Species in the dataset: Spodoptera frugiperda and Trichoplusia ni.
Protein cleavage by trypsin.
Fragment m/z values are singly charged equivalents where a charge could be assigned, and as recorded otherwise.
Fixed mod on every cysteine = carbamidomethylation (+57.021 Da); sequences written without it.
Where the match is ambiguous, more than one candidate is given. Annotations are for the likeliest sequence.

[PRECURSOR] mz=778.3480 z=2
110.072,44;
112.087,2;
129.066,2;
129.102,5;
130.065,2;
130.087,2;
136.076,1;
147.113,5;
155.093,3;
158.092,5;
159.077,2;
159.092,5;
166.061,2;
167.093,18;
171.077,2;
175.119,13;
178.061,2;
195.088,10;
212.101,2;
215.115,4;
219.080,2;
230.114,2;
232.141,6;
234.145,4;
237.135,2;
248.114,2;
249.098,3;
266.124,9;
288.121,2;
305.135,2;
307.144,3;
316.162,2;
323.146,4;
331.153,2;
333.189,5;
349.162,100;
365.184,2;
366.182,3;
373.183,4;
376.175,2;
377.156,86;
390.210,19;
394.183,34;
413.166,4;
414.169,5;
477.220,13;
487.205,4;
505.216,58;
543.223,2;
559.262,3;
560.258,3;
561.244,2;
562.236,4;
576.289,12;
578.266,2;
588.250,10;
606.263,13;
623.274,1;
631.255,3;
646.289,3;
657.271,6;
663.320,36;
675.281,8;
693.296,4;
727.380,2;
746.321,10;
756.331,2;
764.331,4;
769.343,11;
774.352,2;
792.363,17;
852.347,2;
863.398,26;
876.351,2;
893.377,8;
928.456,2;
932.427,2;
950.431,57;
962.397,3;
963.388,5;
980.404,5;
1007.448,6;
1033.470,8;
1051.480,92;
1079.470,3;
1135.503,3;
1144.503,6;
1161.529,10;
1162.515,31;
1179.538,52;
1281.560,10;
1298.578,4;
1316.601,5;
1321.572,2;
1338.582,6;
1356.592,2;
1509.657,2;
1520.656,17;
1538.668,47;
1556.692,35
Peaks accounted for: no ion series assigned
Putative IDs: unassigned
Measured neutral mass: 1554.681 Da